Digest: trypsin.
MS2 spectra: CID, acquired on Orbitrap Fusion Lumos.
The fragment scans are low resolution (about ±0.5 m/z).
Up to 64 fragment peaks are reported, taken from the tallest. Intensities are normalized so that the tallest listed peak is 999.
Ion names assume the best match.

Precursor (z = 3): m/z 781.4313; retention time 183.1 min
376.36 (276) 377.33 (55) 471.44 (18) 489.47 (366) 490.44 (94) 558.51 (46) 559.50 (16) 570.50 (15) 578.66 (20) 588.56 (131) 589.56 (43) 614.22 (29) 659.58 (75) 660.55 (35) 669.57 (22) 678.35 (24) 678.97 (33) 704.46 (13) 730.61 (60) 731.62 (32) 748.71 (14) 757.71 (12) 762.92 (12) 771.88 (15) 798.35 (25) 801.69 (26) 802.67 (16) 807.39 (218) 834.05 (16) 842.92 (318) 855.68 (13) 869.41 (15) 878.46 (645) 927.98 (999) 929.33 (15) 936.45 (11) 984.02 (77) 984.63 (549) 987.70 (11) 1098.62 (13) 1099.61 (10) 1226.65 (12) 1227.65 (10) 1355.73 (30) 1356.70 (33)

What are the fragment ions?
376.36 is y1+ | 377.33 is y1+ 13C | 489.47 is y2+ | 490.44 is y2+ 13C | 558.51 is b3+ | 559.50 is b3+ 13C | 578.66 is b10++ | 588.56 is y3+ | 589.56 is y3+ 13C | 659.58 is y4+ | 660.55 is y4+ 13C | 669.57 is b12-H2O++ | 678.35 is b12++ | 730.61 is y5+ | 731.62 is y5+ 13C | 801.69 is y6+ | 802.67 is y6+ 13C | 807.39 is b14++ | 984.02 is b18++ | 1098.62 is b9+ | 1099.61 is b9+ 13C | 1355.73 is b12+

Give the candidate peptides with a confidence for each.
(tmt)-SQLPAEGDAGAEWAAAVLK(tmt) - 99%